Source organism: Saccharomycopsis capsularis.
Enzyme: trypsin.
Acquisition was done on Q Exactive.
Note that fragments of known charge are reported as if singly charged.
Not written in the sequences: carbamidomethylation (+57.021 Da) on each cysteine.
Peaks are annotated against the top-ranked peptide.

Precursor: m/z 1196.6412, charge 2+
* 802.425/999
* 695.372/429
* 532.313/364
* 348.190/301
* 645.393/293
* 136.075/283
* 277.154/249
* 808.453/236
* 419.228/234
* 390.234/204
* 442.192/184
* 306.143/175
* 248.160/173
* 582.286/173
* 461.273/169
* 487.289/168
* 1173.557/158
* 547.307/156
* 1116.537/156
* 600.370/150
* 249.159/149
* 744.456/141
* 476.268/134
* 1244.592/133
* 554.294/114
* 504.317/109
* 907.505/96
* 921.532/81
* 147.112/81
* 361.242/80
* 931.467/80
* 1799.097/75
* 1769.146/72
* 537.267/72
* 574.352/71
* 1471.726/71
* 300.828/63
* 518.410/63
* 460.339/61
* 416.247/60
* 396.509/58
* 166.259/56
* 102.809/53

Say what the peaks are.
147.112 = y1, 802.425 = y8, 931.467 = y9, 1116.537 = y11, 1173.557 = y12, 1244.592 = y13, 1471.726 = y15, 277.154 = b2, 348.190 = b3, 419.228 = b4, 582.286 = b5, 695.372 = b6, 808.453 = b7, 921.532 = b8, 249.159 = a2, 554.294 = a5, 306.143 = int AAY, 390.234 = int YLL, 461.273 = int AYLL, 136.075 = imm. Y

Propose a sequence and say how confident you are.
YLAAYLLLVQAGNAEPSVADVSK (98%)

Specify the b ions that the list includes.
b2, b3, b4, b5, b6, b7 and b8.

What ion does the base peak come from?
m/z 802.425 is due to y8, that is, the last 8 residues (PSVADVSK), charge 1+.

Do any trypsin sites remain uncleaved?
Zero.

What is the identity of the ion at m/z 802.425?
Assignment for m/z 802.425: y8, i.e. the last 8 residues (PSVADVSK), charge 1+.